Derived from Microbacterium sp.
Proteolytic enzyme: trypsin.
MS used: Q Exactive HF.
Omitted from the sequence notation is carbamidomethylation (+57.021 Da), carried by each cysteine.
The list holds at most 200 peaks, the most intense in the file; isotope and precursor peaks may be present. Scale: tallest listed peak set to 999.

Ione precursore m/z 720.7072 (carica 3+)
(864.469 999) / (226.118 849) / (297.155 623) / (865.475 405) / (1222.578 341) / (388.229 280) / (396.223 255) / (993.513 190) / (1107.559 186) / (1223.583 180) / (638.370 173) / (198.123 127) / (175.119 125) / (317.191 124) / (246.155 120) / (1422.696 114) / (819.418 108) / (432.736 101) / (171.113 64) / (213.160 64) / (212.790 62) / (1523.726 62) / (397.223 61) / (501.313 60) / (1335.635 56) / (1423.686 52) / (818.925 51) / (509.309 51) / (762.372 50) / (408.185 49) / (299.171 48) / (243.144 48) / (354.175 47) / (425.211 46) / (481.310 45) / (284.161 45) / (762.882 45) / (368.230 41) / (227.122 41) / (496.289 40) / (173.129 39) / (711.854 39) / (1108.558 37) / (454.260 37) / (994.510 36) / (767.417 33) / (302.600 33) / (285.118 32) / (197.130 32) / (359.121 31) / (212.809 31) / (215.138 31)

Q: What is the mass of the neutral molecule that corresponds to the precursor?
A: 2159.100 Da = 3 × (m/z − 1.00728).

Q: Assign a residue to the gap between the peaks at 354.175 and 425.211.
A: Subtraction gives 71.036, which matches the residue mass of alanine (A) (71.037).

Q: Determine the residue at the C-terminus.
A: Arginine (R)

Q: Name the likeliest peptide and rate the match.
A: GAPQAVLTSIDNEPEHLAAAR (high, 99%)

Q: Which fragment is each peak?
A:
175.119: y1
246.155: y2
317.191: y3
388.229: y4
501.313: y5
638.370: y6
767.417: y7
864.469: y8
432.736: y8 2+
993.513: y9
1107.559: y10
1222.578: y11
1422.696: y13
711.854: y13 2+
1523.726: y14
762.372: y14 2+
818.925: y15 2+
226.118: b3
354.175: b4
425.211: b5
408.185: b5-NH3
198.123: a3
171.113: int(AV)
213.160: int(VL)
215.138: int(LT)
297.155: int(APQ)
299.171: int(QAV)
359.121: int(DNE)
396.223: int(PQAV)
509.309: int(PQAVL)
227.122: b3 13C
397.223: int(PQAV) 13C
865.475: y8 13C
994.510: y9 13C
1108.558: y10 13C
1223.583: y11 13C

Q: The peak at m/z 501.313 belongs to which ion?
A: Peak m/z 501.313 -> y5: the last 5 residues (LAAAR), charge 1+.

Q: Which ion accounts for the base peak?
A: Assignment for m/z 864.469: y8, i.e. the last 8 residues (PEHLAAAR), charge 1+.

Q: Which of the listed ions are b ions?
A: b3, b4 and b5.